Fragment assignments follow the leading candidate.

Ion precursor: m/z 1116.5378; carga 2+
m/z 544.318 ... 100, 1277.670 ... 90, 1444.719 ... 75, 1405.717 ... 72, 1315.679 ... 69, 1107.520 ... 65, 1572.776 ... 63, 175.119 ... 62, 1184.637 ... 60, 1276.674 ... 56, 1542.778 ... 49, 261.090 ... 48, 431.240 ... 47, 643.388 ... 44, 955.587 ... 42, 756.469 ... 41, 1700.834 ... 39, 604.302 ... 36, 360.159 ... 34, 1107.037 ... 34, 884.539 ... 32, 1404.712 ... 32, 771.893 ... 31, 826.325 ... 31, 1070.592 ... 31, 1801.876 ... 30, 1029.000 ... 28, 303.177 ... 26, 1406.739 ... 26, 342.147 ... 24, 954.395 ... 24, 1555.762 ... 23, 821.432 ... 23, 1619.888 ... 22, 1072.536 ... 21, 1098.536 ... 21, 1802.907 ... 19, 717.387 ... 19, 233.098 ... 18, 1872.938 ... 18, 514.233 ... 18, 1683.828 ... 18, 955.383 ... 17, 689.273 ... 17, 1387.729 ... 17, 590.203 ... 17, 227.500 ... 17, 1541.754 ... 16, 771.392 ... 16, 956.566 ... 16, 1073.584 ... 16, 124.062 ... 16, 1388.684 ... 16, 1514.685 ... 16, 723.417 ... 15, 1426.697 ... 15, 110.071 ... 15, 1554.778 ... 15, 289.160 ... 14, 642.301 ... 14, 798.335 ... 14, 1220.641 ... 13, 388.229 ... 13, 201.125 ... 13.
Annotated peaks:
175.119	y1 +R
303.177	y2 +Q
431.240	y3 +Q
544.318	y4 +L
643.388	y5 +V
756.469	y6 +L
884.539	y7 +Q
1070.592	y9 +DA
1184.637	y10 +N
1315.679	y11 +M
1444.719	y12 +E
1572.776	y13 +Q
1700.834	y14 +Q
1872.938	y16 +AT
261.090	b2 +EM
360.159	b3 +V
1426.697	y12-H2O
1554.778	y13-H2O
1555.762	y13-NH3
1683.828	y14-NH3
342.147	b3-H2O
514.233	b5-H2O
233.098	a2
Leading candidate: EMVATQQEMNDAQLVLQQR, 99%
Modifications: none | Monoisotopic mass: 2231.0675 Da | Share of listed intensity explained: 46% | Cleavages seen: 15 of 18 | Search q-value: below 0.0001 | Source protein: NADH dehydrogenase [ubiquinone] 1 beta subcomplex subunit 7 (NDUFB7, Q02368) | Residues whose order the peaks leave open: E1-M2, A4-T5, D11-A12

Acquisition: Sample from Bos taurus. Sample conditions: strain: Holstein; material: rumen epithelium. Cleavage enzyme: trypsin. Instrument: Q Exactive HF; fragmentation: HCD.